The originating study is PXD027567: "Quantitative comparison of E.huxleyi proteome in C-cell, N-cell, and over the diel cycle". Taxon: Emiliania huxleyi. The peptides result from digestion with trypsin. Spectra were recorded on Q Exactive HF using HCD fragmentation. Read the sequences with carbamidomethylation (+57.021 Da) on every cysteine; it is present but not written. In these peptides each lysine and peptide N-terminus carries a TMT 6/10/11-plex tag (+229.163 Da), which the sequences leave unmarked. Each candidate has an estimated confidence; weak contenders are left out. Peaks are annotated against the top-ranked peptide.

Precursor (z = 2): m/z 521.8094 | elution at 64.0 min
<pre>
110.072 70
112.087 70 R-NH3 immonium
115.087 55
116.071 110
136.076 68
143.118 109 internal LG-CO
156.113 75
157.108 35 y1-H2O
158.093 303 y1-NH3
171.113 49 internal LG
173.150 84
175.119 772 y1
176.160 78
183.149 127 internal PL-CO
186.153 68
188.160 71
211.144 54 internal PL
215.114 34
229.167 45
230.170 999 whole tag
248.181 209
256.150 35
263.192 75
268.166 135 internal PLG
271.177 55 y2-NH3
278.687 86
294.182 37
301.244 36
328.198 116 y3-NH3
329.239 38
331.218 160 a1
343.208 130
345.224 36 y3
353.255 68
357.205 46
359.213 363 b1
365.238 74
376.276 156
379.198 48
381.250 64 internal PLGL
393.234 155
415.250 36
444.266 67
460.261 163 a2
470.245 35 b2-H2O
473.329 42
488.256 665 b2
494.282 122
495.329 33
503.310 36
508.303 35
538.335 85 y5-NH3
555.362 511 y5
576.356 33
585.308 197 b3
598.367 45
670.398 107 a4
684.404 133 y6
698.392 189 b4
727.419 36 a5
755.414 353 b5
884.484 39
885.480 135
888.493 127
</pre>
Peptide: EEPLGLR (0.99)
Mods: only the fixed ones
Formula: C43[13C]4H80N11[15N]O14
Precursor error: +2.0 ppm
Matched intensity: 69%
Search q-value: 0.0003